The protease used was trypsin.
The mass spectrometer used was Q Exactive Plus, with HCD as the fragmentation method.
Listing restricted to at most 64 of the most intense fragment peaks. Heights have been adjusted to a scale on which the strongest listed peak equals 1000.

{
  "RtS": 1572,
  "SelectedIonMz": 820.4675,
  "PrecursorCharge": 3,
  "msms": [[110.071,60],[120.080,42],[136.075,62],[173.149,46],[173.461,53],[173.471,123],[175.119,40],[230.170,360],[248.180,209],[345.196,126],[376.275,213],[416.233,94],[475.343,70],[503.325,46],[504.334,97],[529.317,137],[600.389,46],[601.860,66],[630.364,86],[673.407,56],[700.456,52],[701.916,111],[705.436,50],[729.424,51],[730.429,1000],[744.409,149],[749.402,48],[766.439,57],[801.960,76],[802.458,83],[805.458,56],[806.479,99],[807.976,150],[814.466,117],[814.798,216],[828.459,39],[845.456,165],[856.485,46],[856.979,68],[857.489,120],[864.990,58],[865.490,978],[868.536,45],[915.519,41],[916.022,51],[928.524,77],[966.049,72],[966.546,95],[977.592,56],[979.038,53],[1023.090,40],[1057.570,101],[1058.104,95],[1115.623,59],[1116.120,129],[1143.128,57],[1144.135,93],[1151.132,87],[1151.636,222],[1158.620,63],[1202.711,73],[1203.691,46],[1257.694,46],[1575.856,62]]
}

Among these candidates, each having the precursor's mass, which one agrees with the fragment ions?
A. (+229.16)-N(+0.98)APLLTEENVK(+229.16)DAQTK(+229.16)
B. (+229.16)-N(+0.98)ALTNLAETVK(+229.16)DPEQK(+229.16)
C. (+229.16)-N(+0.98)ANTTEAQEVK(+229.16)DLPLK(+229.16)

Option B.

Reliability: 0.99
Ions assigned: tag ion = 230.170; b_1 = 345.196; y_1 = 376.275; b_2 = 416.233; y_2 = 504.334; b_3 = 529.317; y_6++ = 601.860; b_4 = 630.364; int TVK(+229.16)D = 673.407; y_8++ = 701.916; y_4 = 730.429; b_5 = 744.409; y_9++ = 766.439; y_10++ = 801.960; y_10++ M+1 = 802.458; b_11++ = 807.976; precursor-H2O+++ = 814.466; precursor-NH3+++ = 814.798; y_5 = 845.456; b_12-H2O++ = 856.485; b_12-NH3++ = 856.979; b_6 = 857.489; b_12++ = 865.490; y_12++ = 915.519; y_12++ M+1 = 916.022; b_7 = 928.524; y_13++ = 966.049; y_13++ M+1 = 966.546; b_8 = 1057.570; y_15++ = 1058.104; b_9 = 1158.620; y_6 = 1202.711; b_10 = 1257.694